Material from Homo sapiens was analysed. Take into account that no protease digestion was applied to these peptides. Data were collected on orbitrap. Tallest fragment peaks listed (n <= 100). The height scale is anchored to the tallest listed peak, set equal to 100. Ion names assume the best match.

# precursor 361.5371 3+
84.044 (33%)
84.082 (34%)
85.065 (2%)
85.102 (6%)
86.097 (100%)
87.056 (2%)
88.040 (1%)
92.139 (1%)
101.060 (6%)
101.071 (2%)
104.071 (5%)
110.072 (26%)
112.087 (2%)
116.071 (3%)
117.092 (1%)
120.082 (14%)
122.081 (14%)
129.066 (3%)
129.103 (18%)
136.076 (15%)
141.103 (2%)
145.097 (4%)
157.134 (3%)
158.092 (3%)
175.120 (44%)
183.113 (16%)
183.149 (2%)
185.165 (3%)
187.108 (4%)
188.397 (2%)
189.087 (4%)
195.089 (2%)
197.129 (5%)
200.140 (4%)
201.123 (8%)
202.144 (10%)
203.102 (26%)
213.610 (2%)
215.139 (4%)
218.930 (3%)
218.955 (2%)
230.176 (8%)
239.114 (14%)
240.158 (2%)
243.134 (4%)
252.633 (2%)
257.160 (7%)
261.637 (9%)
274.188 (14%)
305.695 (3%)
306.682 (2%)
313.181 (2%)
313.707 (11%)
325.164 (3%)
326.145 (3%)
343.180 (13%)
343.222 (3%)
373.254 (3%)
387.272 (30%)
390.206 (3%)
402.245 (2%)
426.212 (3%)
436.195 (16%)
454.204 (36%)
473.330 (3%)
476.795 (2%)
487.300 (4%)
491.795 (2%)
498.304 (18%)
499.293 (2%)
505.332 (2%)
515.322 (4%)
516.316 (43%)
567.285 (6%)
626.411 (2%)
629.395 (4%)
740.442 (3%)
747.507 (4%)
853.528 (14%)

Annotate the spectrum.
175.120 y(1) | 274.188 y(2) | 387.272 y(3) | 516.316 y(4) | 629.395 y(5) | 239.114 b(2) | 326.145 b(3) | 454.204 b(4) | 567.285 b(5) | 158.092 y(1)-17 | 257.160 y(2)-17 | 498.304 y(4)-18 | 499.293 y(4)-17 | 436.195 b(4)-18 | 426.212 a(4) | 189.087 TS internal | 215.139 IE-28 internal | 243.134 IE internal | 84.044 imm E-18 | 86.097 imm L/I | 101.071 imm Q | 110.072 imm H | 112.087 imm R-17

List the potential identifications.
HTSQIEIVR (firm, 99%)

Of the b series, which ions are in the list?
b2, b3, b4 and b5.

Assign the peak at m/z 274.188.
You are looking at y(2) at m/z 274.188, which corresponds to the last 2 residues (VR), charge 1+.

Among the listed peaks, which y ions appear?
y1, y2, y3, y4 and y5.